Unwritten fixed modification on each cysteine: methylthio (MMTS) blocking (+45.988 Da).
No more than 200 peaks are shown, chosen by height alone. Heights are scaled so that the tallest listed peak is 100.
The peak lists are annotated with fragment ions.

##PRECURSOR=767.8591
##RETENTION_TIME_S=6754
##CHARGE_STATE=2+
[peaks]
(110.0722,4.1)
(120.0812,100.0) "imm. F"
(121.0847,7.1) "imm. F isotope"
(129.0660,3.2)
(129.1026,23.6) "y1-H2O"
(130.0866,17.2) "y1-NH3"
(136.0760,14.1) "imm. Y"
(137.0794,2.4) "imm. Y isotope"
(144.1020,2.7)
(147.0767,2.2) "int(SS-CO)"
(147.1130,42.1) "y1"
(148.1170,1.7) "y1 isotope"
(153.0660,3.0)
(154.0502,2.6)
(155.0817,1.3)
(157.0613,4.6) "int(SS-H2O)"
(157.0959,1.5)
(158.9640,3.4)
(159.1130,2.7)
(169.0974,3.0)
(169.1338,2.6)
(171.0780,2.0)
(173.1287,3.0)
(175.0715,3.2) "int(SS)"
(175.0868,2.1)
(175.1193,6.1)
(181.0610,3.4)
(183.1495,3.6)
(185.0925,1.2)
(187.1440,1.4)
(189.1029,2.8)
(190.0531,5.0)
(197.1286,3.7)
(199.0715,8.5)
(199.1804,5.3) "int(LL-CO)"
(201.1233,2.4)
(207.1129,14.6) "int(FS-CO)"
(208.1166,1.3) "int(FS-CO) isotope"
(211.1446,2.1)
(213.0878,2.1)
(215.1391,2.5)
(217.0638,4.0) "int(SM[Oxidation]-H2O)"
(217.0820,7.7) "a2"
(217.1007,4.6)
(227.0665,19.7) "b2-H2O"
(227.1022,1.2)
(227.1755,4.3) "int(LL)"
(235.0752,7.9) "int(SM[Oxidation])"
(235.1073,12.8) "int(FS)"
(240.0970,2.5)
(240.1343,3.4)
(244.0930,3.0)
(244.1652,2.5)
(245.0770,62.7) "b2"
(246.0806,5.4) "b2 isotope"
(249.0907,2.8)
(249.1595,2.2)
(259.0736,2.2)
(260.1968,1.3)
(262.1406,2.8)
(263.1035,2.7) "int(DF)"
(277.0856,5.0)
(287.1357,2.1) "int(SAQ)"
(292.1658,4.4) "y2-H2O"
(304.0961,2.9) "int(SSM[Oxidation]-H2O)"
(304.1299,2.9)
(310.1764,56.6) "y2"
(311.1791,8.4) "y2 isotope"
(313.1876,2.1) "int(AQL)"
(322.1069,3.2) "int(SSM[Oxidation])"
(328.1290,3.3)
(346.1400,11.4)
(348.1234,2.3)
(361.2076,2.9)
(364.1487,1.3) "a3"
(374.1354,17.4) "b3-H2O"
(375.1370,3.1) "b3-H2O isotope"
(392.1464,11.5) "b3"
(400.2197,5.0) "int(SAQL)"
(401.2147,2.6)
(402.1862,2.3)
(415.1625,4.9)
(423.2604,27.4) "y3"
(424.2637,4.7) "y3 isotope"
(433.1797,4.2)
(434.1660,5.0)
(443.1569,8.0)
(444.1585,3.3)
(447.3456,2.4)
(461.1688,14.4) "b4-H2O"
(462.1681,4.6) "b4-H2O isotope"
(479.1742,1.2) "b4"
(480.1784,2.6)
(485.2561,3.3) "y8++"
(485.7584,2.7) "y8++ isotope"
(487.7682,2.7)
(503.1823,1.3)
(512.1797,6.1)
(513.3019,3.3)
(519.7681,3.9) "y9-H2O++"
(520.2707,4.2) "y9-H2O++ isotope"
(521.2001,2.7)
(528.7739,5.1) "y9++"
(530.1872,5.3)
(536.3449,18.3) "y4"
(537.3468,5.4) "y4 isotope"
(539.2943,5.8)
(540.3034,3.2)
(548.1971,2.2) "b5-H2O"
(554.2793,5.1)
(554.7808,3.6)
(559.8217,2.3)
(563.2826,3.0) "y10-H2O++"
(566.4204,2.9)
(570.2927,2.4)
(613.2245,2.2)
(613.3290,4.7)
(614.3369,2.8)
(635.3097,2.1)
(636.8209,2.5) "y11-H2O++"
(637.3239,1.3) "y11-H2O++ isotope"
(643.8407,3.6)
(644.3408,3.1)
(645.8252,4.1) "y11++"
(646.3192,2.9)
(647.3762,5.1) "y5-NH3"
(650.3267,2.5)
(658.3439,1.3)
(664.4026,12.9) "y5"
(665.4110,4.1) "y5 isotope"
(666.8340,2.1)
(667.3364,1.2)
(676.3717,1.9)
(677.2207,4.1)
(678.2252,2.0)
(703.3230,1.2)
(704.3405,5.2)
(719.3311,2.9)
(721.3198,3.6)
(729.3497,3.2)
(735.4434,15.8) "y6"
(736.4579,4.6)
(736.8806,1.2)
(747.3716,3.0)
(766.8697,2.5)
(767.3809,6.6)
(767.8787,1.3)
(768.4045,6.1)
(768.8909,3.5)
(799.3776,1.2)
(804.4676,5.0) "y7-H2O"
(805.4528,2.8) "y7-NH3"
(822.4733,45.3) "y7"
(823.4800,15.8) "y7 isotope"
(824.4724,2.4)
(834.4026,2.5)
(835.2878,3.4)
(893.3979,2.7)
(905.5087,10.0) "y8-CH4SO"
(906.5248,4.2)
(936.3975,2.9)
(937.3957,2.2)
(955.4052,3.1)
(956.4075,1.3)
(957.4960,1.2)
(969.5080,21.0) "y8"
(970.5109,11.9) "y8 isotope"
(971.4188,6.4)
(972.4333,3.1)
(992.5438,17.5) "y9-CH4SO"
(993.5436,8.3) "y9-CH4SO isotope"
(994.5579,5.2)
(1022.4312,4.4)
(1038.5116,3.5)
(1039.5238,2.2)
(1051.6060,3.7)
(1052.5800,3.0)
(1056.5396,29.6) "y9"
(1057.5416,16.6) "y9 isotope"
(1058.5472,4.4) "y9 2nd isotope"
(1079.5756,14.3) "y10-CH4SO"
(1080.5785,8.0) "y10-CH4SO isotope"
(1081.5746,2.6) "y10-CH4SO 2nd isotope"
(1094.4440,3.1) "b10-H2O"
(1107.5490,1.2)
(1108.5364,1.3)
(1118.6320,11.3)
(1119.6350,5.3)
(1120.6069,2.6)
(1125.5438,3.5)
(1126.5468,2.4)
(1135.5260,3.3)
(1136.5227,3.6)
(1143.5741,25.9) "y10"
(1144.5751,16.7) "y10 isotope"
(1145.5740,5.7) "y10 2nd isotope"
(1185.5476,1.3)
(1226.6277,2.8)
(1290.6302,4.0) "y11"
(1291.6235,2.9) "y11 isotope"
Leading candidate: EDFSSM[Oxidation]SAQLLYK (prob. 0.99)
Calculated mass: 1533.7021 Da
Precursor error: +1.0 ppm
Matched intensity: 69%
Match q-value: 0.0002
From protein: Rabankyrin-5 (ANKFY1, Q9P2R3)
Residues: 200-212
Protein's organism: Homo sapiens
Measured neutral mass: 1533.704 Da

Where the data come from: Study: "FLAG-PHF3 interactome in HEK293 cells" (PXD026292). Sample: Homo sapiens. Experimental condition: strain: HEK293T; material: cells (anti-FLAG immunoprecipitate); treatment: empty vector control; time: 48 h after transfection; extract: glycine eluate, trypsin digest. Proteins were subjected to digestion with trypsin. Fragmentation by HCD; spectra measured on Q Exactive.